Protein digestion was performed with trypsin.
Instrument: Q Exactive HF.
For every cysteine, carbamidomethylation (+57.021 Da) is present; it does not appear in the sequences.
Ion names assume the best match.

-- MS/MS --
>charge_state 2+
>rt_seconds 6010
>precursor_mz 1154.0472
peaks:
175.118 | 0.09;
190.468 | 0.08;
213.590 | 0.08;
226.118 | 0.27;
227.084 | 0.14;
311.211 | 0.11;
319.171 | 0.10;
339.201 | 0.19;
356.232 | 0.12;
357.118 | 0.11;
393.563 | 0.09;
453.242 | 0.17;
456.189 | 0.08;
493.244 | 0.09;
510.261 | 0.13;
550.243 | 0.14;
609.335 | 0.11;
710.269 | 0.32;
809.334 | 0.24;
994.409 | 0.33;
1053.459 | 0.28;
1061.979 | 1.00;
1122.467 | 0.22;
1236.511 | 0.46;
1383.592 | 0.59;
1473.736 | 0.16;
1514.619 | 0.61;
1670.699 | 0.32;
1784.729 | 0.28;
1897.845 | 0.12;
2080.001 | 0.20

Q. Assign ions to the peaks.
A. 175.118 [y1+] | 319.171 [y3+] | 550.243 [y5+] | 710.269 [y6+] | 809.334 [y7+] | 994.409 [y9+] | 1122.467 [y10+] | 1236.511 [y11+] | 1383.592 [y12+] | 1514.619 [y13+] | 1670.699 [y15+] | 1784.729 [y16+] | 1897.845 [y17+] | 1061.979 [y20++] | 339.201 [b4+] | 1053.459 [y20-NH3++] | 226.118 [int(PGA)] | 453.242 [int(PGALN)] | 510.261 [int(PGALNG)]

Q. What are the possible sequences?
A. AIPGALNGVMFNQGQVCCAGSR, 99%

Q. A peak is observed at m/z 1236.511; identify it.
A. The signal at m/z 1236.511 corresponds to y11+, namely the last 11 residues (NQGQVCCAGSR), charge 1+.

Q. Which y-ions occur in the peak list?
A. y1, y3, y5, y6, y7, y9, y10, y11, y12, y13, y15, y16, y17 and y20.

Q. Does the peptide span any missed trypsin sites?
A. None.